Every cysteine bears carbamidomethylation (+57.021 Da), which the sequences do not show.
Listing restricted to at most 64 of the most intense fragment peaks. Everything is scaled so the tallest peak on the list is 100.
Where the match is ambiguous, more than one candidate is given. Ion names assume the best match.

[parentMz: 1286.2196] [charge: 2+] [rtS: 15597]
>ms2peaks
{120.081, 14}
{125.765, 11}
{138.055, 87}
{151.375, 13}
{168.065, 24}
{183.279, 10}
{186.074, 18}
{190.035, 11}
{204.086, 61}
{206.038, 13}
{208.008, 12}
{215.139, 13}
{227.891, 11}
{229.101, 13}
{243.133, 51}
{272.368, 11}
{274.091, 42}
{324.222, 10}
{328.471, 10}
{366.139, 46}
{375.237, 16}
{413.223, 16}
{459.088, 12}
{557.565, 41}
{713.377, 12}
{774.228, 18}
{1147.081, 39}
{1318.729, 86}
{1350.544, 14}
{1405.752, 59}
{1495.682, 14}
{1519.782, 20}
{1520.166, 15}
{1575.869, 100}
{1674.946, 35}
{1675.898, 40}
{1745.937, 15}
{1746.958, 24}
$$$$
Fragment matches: 1575.869 -> y15; 1318.729 -> y12; 1405.752 -> y13; 243.133 -> b2; 1674.946 -> y16; 375.237 -> y3; 413.223 -> int(PMLA); 215.139 -> a2
Top hit: ELLEPMLAVGLSPALTAVLYDLSR 90%
Modified residues: none
Monoisotopic mass: 2570.4030 Da
Mass error: +8.4 ppm
Intensity explained: 36%
Cleavages seen: 6 of 23
Protein match: Serine/threonine-protein kinase mTOR (MTOR, P42345)
Stretches of unproven order: E1-L2, L3-A8, G10-L11, P13-D21, L22-R24

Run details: The sample derives from Homo sapiens. Experimental condition: strain: HCT116; material: cells; medium: SILAC RPMI 1640 with dialysed fetal bovine serum; method: triple SILAC, Q Exactive DDA Top12 proteome. Cleavage enzyme: trypsin. These are HCD spectra.